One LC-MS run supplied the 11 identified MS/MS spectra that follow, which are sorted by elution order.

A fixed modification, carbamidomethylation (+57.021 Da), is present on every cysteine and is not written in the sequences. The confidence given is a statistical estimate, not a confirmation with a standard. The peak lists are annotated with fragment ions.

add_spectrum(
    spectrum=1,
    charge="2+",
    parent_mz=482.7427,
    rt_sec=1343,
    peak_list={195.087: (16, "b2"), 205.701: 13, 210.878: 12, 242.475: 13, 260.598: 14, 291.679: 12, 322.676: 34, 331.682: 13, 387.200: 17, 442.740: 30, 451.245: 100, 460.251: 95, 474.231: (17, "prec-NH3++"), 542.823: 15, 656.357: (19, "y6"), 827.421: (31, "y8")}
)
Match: HGNPGMPVR
Conf.: 90%
Taxon: Chaetomium thermophilum

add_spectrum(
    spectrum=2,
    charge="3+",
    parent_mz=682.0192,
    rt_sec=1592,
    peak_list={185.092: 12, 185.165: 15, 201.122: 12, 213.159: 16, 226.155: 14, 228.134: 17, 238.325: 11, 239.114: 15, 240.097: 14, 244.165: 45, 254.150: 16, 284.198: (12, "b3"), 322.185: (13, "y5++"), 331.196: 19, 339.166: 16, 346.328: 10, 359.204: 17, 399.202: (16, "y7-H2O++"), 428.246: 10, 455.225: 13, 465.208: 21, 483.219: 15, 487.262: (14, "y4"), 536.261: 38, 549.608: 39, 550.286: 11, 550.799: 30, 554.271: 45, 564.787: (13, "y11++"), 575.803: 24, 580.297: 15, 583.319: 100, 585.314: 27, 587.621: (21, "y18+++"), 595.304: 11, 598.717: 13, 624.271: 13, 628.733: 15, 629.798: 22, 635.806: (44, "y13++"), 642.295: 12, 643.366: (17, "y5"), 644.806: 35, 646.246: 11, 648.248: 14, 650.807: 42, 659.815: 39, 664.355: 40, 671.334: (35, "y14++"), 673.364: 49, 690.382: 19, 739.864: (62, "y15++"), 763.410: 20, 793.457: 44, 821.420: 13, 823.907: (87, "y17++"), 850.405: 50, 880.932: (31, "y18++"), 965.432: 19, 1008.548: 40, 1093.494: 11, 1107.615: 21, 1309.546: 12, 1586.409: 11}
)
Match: GLLNPAHAAAAGANGDRPQSR
Conf.: 90%
Taxon: Chaetomium thermophilum

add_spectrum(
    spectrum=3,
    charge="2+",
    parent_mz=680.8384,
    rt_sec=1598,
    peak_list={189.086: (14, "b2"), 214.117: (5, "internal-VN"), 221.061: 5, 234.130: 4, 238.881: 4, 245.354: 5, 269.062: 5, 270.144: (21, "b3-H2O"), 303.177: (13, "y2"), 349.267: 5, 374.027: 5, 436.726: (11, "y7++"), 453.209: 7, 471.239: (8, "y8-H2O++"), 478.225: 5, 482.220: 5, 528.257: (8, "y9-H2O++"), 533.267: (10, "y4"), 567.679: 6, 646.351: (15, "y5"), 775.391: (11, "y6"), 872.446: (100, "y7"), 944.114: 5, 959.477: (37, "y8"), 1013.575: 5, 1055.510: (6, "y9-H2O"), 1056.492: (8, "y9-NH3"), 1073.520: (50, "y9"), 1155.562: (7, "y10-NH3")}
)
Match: STVNSPELTEQR
Conf.: 99%
Taxon: Chaetomium thermophilum

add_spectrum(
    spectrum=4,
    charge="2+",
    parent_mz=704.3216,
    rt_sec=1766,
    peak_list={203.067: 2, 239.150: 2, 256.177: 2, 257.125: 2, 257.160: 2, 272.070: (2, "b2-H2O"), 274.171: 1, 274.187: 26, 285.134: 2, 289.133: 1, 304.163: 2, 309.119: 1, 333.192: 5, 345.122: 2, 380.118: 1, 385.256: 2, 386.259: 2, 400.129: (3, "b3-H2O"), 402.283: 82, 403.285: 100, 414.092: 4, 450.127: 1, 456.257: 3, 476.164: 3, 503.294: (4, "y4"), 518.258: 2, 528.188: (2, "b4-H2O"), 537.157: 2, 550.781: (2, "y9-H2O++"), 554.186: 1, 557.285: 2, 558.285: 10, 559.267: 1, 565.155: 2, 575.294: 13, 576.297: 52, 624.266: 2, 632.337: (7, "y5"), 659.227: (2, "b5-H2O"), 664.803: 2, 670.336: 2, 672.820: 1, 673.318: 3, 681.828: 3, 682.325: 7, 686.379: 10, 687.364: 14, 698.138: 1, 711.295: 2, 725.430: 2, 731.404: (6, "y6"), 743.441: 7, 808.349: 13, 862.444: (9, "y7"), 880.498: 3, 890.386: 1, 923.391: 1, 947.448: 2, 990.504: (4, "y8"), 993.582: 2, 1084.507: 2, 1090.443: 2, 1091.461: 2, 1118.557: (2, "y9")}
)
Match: ECQQMVESLQR
Conf.: 90%
Taxon: Chaetomium thermophilum

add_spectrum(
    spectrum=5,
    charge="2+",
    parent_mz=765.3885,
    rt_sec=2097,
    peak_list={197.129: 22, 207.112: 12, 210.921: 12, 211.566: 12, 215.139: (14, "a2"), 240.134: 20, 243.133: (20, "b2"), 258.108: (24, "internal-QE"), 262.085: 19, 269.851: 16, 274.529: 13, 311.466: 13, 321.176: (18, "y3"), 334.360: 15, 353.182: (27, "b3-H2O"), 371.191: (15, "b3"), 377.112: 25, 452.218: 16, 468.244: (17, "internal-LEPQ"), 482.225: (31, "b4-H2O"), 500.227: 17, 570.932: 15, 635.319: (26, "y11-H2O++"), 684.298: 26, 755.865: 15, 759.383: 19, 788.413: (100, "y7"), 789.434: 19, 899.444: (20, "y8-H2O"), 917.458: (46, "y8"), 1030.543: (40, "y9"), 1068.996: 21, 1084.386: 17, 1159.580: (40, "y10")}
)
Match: ELQELEPQLESSK
Conf.: 99%
Taxon: Chaetomium thermophilum

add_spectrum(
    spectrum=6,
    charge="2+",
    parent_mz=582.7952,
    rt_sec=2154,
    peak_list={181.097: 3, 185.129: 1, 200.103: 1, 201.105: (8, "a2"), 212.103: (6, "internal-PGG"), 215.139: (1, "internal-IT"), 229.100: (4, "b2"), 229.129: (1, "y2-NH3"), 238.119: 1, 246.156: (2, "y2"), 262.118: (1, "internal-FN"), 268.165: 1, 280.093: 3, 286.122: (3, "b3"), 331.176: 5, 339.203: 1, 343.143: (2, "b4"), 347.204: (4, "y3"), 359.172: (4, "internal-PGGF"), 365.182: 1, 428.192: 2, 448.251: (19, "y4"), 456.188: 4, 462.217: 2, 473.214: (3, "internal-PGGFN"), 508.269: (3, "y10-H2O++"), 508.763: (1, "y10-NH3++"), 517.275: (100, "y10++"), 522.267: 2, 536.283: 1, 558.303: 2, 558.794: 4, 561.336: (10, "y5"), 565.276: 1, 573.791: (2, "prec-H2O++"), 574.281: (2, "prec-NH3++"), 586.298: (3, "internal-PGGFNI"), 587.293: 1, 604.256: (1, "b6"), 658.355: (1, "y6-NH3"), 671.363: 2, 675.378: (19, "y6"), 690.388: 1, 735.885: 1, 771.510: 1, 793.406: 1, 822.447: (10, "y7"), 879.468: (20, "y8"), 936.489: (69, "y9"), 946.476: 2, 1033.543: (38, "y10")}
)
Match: MPGGFNITTAR
Conf.: 99%
Taxon: Chaetomium thermophilum

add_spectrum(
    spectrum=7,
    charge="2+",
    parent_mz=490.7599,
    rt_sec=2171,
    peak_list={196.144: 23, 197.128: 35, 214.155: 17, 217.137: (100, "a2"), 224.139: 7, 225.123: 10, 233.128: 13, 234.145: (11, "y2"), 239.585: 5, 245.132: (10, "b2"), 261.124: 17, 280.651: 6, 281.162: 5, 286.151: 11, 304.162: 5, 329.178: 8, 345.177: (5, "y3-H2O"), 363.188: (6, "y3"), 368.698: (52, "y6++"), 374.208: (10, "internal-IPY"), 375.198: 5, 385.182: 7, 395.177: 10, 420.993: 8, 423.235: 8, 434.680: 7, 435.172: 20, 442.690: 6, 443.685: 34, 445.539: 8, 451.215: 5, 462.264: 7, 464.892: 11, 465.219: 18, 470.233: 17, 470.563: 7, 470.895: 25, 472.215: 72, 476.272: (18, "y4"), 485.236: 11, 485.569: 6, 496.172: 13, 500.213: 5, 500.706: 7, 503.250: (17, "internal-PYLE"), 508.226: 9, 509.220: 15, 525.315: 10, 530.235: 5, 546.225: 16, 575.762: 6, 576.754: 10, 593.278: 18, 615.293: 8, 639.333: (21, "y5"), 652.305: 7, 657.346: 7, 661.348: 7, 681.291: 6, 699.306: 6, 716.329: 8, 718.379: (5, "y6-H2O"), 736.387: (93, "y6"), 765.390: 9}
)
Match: MIPYLESK
Conf.: 99%
Taxon: Chaetomium thermophilum

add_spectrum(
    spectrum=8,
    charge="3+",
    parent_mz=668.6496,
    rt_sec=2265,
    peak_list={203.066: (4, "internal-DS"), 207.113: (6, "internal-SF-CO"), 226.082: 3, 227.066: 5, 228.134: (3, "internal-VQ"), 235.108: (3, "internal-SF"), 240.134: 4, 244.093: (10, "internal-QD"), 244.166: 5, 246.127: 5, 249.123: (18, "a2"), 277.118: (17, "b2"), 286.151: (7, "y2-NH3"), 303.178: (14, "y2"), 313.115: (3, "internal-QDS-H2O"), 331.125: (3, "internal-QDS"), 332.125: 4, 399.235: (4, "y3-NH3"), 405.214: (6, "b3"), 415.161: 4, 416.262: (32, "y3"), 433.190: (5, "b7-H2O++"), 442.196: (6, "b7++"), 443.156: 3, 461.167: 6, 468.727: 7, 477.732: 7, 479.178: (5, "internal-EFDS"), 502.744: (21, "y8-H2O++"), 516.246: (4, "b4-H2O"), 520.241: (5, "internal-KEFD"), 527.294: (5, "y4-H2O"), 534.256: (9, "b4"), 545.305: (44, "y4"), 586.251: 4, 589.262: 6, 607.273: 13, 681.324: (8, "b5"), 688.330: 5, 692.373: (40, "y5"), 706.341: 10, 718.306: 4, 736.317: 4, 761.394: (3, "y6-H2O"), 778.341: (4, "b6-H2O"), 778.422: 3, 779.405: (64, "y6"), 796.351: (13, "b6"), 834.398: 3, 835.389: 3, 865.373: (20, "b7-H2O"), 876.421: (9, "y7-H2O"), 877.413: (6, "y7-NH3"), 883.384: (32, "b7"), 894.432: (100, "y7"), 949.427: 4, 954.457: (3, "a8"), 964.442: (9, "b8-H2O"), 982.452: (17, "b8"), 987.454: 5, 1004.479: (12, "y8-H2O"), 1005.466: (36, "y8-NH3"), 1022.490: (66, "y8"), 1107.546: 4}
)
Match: FEKEFDSVQDSFELQR
Conf.: 99%
Taxon: Chaetomium thermophilum

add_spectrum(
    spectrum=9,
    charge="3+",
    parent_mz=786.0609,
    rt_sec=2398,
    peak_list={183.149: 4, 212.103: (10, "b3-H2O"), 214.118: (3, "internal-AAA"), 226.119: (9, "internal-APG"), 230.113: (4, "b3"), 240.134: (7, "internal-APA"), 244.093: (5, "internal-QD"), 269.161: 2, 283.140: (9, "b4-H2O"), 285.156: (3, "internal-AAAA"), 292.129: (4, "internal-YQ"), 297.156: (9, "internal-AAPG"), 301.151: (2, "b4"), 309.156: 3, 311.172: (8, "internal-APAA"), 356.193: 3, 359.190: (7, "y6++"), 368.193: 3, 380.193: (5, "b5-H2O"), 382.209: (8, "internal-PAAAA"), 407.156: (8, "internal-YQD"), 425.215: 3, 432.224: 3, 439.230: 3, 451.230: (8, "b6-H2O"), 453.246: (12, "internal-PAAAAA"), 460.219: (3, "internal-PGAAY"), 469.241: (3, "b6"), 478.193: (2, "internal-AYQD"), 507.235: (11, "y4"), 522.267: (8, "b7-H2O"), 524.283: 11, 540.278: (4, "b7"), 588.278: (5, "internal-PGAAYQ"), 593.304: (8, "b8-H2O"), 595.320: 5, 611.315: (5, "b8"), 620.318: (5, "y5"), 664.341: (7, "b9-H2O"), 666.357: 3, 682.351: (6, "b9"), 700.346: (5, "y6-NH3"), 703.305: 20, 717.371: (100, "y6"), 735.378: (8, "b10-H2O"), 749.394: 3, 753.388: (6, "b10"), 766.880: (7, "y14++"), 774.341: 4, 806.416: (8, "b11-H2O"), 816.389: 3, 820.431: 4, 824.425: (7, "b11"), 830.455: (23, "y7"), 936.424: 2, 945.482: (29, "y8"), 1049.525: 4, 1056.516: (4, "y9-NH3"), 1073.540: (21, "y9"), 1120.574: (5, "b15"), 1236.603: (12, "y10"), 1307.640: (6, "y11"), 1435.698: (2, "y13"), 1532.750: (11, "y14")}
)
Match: AASAPAAAAAAPGAAYQDIPISNMR
Conf.: 99%
Taxon: Chaetomium thermophilum

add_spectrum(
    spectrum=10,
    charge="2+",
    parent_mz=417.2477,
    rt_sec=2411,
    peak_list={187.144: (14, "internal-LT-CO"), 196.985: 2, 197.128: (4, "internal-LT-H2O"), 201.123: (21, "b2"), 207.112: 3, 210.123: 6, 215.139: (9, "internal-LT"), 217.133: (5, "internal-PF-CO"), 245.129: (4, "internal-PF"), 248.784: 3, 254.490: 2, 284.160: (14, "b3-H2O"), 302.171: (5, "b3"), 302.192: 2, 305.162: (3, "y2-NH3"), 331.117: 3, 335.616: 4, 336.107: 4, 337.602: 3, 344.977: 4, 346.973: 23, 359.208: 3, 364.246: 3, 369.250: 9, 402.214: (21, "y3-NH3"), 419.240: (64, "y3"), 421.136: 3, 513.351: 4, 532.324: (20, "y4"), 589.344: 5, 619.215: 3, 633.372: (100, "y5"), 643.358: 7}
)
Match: SLTLPFR
Conf.: 95%
Taxon: Chaetomium thermophilum

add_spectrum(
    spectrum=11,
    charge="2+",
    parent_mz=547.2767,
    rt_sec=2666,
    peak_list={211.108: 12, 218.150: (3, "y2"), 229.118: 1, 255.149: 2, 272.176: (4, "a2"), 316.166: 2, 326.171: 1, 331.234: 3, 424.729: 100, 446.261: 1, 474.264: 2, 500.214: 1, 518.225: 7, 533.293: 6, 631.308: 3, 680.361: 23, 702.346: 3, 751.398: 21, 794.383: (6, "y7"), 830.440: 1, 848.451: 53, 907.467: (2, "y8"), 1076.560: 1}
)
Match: WLGGEWFAK
Conf.: 90%
Taxon: Chaetomium thermophilum

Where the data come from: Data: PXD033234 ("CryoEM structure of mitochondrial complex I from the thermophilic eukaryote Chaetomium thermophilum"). Organism of origin: Thermochaetoides thermophila. Mitochondrial complex I was purified from the thermophilic fungus Chaetomium thermophilum for a cryo-EM structure study. A single proteomic run checks the protein composition of the purified complex. The sample: material: purified mitochondrial complex I. Digestion was done with trypsin. Instrument and fragmentation method: Orbitrap Fusion Lumos, HCD.